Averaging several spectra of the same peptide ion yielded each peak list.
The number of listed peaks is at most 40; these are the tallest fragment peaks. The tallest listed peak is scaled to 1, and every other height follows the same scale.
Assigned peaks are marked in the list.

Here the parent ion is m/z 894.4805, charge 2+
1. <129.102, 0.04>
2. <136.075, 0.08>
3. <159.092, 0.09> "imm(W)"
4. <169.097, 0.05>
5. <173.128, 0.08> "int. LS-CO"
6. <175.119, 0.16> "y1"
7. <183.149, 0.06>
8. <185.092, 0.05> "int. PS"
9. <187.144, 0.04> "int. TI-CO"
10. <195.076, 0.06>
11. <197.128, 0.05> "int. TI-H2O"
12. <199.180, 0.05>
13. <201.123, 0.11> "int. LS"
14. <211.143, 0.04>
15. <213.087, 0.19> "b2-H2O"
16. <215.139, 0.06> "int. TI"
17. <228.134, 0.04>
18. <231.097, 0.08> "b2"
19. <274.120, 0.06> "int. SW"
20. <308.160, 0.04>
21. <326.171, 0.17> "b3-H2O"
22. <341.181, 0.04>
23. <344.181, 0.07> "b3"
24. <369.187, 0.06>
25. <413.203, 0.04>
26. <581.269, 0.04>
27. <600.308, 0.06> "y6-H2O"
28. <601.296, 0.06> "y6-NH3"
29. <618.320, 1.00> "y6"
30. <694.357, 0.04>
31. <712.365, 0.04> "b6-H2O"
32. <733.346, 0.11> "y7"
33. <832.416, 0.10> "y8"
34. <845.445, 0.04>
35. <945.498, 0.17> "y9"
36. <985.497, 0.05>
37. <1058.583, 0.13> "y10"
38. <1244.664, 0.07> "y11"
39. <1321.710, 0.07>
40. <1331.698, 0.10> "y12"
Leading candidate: ETILSWLLVDPSSTAR
Posterior probability: 0.99
Modifications: none
Formula: C80H130N20O26
Theoretical neutral mass: 1786.9465 Da
Bond coverage: 10 of 15
Order not fixed by the main ion series: E1-T2, P11-A15

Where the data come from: Taxonomy: Escherichia coli. Frag. method: HCD.